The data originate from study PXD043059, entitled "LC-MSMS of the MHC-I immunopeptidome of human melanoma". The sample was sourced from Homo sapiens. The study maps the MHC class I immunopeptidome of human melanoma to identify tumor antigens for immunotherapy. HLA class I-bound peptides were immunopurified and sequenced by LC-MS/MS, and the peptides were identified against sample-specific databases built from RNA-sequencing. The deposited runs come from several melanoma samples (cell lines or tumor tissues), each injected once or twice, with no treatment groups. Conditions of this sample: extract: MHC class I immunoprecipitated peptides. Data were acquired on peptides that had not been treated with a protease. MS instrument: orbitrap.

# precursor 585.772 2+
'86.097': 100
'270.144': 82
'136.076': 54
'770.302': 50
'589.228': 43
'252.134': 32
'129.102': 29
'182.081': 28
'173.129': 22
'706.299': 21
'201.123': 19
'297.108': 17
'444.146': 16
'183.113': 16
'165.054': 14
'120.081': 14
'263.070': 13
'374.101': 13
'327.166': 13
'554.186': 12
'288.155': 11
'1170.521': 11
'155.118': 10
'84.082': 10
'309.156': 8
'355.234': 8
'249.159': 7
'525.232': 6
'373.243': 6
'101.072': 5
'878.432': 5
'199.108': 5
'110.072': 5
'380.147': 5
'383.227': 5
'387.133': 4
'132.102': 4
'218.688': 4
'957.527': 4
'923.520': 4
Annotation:
* 182.081 = y1 +Y
* 297.108 = y2 +D
* 444.146 = y3 +M[Oxidation]
* 770.302 = y6 +PTQ
* 201.123 = b2 +LS
* 288.155 = b3 +S
* 380.147 = y3-CH4SO
* 554.186 = y4-H2O
* 706.299 = y6-CH4SO
* 183.113 = b2-H2O
* 270.144 = b3-H2O
* 383.227 = b4-H2O
* 173.129 = a2
* 199.108 = int PT
* 263.070 = int M[Oxidation]D
* 309.156 = int PTQ-H2O
* 327.166 = int PTQ
* 589.228 = int PTQM[Oxidation]D
* 86.097 = L/I immonium
* 101.072 = Q immonium
* 136.076 = Y immonium
Leading candidate: LSSLPTQM[Oxidation]DY (99%)
PTMs: oxidation on M8
Formula: C50H79N11O19S
Theoretical neutral mass: 1169.5274 Da
Matched intensity: 74%
Bonds covered: 6 of 9
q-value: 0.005
Protein: Signal peptidase complex subunit 1 (SPCS1, Q9Y6A9)
Position in protein: 72-81
Protein's organism: Homo sapiens
Neutral mass: 1169.529 Da